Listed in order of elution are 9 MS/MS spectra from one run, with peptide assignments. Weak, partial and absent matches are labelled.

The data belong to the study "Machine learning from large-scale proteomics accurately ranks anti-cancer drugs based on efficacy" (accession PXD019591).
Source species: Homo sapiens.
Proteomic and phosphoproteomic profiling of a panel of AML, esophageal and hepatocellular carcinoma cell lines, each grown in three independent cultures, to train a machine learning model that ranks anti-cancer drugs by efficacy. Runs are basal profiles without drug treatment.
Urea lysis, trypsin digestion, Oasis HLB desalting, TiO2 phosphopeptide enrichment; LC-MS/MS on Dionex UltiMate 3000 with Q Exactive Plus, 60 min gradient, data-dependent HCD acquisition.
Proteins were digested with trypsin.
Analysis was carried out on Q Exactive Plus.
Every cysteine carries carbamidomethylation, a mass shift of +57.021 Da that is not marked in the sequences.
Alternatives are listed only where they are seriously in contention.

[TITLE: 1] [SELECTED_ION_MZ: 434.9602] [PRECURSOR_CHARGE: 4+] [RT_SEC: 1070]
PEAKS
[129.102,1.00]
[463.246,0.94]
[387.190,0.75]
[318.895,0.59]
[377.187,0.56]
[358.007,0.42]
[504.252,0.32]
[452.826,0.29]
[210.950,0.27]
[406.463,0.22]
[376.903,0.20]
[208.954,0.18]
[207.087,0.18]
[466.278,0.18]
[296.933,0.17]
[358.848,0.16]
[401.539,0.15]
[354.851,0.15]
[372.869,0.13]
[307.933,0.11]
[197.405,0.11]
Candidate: none found

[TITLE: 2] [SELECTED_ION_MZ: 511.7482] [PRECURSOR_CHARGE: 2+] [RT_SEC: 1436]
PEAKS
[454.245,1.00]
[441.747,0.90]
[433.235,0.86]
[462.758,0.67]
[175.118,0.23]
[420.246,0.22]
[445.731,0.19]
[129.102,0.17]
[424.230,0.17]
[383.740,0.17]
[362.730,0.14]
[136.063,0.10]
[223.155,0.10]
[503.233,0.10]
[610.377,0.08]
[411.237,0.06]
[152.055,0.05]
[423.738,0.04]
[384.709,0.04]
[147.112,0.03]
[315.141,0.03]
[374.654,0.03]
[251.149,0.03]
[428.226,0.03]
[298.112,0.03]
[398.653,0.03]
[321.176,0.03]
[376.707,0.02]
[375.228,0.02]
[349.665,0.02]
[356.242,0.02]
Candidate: unidentified

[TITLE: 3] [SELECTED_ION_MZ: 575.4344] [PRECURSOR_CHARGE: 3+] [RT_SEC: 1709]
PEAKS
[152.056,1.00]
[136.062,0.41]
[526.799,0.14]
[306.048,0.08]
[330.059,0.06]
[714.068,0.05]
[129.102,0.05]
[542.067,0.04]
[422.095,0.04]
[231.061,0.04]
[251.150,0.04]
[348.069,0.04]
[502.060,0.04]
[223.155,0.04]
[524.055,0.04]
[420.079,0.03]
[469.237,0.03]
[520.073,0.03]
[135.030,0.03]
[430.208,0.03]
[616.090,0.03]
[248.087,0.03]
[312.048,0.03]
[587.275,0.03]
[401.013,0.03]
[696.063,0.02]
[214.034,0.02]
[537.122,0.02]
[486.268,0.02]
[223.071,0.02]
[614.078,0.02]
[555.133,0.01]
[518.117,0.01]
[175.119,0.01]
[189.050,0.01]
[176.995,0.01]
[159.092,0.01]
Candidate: unidentified

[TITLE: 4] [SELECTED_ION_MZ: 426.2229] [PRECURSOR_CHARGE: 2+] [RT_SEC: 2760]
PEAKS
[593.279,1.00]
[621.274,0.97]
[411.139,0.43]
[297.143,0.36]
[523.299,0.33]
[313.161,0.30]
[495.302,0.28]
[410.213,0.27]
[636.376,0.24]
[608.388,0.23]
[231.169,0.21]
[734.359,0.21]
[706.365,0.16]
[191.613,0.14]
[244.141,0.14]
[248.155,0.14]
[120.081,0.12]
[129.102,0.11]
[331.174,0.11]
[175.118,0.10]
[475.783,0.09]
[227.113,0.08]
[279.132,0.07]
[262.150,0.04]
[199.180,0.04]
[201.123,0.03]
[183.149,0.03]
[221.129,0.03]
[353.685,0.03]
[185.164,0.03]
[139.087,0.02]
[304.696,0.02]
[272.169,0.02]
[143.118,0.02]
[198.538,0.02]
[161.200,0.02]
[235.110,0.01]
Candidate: none found

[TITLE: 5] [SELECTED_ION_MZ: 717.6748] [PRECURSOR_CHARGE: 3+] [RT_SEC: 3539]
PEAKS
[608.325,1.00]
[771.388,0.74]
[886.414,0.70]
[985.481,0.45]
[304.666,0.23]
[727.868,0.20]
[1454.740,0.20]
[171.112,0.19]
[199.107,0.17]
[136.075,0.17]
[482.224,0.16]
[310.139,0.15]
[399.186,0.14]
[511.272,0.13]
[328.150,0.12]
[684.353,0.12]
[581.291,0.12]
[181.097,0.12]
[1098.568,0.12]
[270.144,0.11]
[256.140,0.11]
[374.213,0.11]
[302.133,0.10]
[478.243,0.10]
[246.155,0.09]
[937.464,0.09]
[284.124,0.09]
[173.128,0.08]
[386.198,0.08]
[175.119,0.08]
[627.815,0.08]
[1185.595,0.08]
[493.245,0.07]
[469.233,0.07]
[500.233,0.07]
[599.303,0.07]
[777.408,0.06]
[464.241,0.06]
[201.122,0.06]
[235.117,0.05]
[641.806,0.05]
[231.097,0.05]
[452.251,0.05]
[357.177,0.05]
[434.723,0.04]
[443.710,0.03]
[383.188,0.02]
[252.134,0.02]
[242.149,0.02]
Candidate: unassigned

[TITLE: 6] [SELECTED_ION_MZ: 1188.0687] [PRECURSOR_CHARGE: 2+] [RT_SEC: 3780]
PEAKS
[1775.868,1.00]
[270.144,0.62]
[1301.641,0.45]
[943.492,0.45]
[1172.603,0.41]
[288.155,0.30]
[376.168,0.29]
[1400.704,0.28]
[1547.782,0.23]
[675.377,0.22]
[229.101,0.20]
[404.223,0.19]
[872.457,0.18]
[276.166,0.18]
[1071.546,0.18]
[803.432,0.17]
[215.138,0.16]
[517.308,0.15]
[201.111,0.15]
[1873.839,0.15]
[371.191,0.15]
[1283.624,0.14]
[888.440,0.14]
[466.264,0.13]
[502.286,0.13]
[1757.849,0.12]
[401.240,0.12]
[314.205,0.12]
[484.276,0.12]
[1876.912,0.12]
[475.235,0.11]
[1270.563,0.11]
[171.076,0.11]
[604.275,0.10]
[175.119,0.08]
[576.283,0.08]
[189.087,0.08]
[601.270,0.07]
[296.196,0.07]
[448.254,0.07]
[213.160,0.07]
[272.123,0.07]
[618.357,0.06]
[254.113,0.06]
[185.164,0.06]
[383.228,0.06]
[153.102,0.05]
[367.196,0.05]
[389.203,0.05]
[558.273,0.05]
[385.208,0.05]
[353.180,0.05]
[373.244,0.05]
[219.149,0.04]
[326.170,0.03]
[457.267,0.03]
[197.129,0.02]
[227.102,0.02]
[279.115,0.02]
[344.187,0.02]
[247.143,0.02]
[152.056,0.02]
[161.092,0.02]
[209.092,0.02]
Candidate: STVLTPMFVETQAS[Phospho]QGTLQTR, secure, 99%
Explained peaks:
161.092	a2
171.076	b2-18
175.119	y1
185.164	int VL-28
189.087	b2
197.129	int LT-18
213.160	int VL
215.138	int LT
219.149	int FV-28
229.101	int PM
247.143	int FV
270.144	b3-18
276.166	y2
279.115	int MF
288.155	b3
296.196	int TVL-18
314.205	int TVL
373.244	a4
376.168	int PMF
383.228	b4-18
401.240	b4
404.223	y3
475.235	int PMFV
484.276	b5-18
502.286	b5
517.308	y4
604.275	int PMFVE
618.357	y5
675.377	y6
803.432	y7
872.457	y8-98
888.440	y16-98(2+)
943.492	y9-98
1071.546	y10-98
1172.603	y11-98
1270.563	y11
1301.641	y12-98
1400.704	y13-98
1547.782	y14-98
1775.868	y16-98
1873.839	y16
1876.912	y17-98

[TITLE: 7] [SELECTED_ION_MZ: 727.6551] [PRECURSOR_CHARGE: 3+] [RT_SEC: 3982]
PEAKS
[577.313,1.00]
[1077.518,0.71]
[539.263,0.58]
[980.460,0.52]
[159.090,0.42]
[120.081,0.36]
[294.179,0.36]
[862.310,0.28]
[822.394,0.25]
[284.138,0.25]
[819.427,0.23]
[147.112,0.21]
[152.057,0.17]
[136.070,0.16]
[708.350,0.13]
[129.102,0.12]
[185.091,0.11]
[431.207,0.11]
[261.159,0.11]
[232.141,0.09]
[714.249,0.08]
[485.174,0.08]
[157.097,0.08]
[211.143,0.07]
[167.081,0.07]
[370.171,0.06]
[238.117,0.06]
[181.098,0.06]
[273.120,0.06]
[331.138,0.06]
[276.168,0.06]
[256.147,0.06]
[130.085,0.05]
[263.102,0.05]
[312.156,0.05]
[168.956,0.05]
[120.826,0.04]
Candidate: no peptide assigned

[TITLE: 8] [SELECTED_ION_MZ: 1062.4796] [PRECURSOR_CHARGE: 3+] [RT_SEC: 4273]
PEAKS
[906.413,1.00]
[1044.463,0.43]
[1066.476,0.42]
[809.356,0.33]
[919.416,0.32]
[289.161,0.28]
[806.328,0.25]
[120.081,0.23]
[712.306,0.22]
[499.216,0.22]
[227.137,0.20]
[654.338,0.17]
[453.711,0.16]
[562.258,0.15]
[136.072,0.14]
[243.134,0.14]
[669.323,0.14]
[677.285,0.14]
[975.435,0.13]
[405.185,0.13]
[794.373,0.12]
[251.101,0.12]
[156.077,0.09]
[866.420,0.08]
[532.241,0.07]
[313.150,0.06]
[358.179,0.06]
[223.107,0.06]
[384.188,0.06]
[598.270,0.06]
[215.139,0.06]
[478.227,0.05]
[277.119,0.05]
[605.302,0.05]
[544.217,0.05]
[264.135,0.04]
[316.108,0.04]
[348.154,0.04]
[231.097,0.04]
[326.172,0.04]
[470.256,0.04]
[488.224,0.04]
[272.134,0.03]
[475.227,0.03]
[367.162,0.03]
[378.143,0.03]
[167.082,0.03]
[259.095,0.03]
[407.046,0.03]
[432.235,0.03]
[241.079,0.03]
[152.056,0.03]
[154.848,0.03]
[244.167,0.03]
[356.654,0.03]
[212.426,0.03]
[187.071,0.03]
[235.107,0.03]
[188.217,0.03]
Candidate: SSSPGAGGGHS[Phospho]TSTSTSPATTLQRKSDGENSR, outside chance, 35%
Explained peaks:
358.179	y3-18
562.258	y5
677.285	y6

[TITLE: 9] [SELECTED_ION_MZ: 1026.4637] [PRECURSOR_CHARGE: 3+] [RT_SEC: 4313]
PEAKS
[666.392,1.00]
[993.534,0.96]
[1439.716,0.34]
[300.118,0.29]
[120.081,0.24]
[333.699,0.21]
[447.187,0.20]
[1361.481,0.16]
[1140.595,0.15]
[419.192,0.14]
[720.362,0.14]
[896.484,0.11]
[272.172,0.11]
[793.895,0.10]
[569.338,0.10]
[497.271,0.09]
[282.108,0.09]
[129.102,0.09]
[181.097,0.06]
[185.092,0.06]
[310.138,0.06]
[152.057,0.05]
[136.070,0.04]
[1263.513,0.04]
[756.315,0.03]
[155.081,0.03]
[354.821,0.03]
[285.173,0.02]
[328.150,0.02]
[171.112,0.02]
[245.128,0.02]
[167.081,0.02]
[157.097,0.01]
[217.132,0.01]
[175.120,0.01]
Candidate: no peptide assigned